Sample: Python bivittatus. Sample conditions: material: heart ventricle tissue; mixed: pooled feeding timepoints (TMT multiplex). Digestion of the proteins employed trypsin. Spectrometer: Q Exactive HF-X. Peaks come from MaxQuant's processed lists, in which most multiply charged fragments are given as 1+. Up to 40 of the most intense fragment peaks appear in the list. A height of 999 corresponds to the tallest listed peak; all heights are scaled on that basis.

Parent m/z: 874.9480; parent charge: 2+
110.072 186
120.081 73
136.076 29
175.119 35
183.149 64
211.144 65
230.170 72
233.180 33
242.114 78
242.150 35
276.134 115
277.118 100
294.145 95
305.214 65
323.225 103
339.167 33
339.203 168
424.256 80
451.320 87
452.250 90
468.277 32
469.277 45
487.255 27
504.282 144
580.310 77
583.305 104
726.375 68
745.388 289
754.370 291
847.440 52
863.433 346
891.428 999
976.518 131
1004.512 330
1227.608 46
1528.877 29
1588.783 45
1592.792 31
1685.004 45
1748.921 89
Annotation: 294.15 y2+, 504.28 y4+, 745.39 y7+, 468.28 b1+, 583.31 b2+, 754.37 b4+, 891.43 b5+, 1004.51 b6+, 276.13 y2-H2O+, 277.12 y2-NH3+, 487.26 y4-NH3+, 1227.61 b9-H2O+, 726.38 a4+, 863.43 a5+, 976.52 a6+, 183.15 int IP-CO, 211.14 int IP, 242.11 int PGS, 242.15 int LQ, 339.17 int PGSP, 339.20 int PLQ, 452.25 int PGSPL, 580.31 int PGSPLQ, 110.07 imm. H, 120.08 imm. F, 136.08 imm. Y, 305.21 intact tag
Ranking:
#1 (+304.21)-YDGNHIPGSPLQF (prob. 0.99)
Theoretical neutral mass: 1747.8854 Da | Precursor error: -2.3 ppm | Explained intensity: 85% | Bonds covered: 7 of 12 | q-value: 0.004 | From protein: Filamin-C (FLNC, A0A9F5IMK9) | Position in protein: 1843-1855 | Taxon: Python bivittatus | Precursor neutral mass: 1747.881 Da | Order not shown by the fragments: G3-N4, P7-S9, P10-L11, Q12-F13